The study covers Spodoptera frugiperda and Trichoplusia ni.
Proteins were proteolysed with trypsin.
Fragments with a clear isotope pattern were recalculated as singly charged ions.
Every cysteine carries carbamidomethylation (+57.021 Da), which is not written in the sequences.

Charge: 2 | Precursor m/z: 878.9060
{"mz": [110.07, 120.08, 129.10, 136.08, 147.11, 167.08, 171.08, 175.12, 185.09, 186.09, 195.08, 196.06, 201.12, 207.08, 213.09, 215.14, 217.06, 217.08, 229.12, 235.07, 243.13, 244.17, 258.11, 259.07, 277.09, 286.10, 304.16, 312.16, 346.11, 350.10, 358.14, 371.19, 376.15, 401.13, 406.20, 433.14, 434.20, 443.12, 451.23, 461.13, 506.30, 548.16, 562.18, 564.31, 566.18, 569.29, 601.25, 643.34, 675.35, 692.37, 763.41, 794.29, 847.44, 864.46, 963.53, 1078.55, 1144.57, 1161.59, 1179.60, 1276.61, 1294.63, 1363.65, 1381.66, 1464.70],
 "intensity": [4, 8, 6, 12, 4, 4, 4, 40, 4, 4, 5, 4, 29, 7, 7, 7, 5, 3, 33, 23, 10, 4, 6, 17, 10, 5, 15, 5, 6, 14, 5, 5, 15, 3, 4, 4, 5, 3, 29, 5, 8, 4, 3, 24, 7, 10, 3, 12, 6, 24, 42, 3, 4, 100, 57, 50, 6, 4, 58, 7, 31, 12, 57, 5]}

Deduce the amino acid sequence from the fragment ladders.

At charge 2+, a precursor m/z of 878.9060 gives a neutral mass of 1755.797 Da.

y series | from C-terminus | start H2O + H+ (19.018):
y1 175.12: +156.10 = R
y2 304.16: +129.04 = E
y3 451.23: +147.07 = F
y4 564.31: +113.08 = L/I
y5 692.37: +128.06 = Q
y6 763.41: +71.04 = A
y7 864.46: +101.05 = T
y8 963.53: +99.07 = V
y9 1078.55: +115.02 = D
y10 1179.60: +101.05 = T
y11 1294.63: +115.03 = D
y12 1381.66: +87.03 = S
What is left from the last y ion to MH+: 375.14 = a stretch of undetermined residues

b ladder from the N-terminus, baseline proton = 1.007:
b2 229.12: +228.11 = a gap (could be D + L/I, or E + V, or M + P, in either order)
b3 376.15: +147.03 = M(+15.99)
b 794.29: +418.14 = a stretch of undetermined residues

Sequence with mass gaps: <gap 228.11>M(+15.99)SDTDVTAQLFER. Any L could be I.

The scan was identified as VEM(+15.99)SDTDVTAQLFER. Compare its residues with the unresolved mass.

228.11 = VE (calculated 228.111)
Its calculated mass is 1755.799 Da, and the precursor gives 1755.797.

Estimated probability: 99%
Peak identities: immonium F 120.08, y1 175.12, a2 201.12, int M(+15.99)S-CO 207.08, int M(+15.99)S-H2O 217.06, int DT 217.08, b2 229.12, int M(+15.99)S 235.07, int EM(+15.99)-H2O 259.07, int EM(+15.99) 277.09, y2 304.16, b3-CH4SO 312.16, int M(+15.99)SD 350.10, b3-H2O 358.14, b3 376.15, y3-NH3 434.20, y3 451.23, y4 564.31, y5-NH3 675.35, y5 692.37, y6 763.41, b7 794.29, y7 864.46, y8 963.53, y9 1078.55, y10-H2O 1161.59, y10 1179.60, y11-H2O 1276.61, y11 1294.63, y12-H2O 1363.65, y12 1381.66, y13-CH4SO 1464.70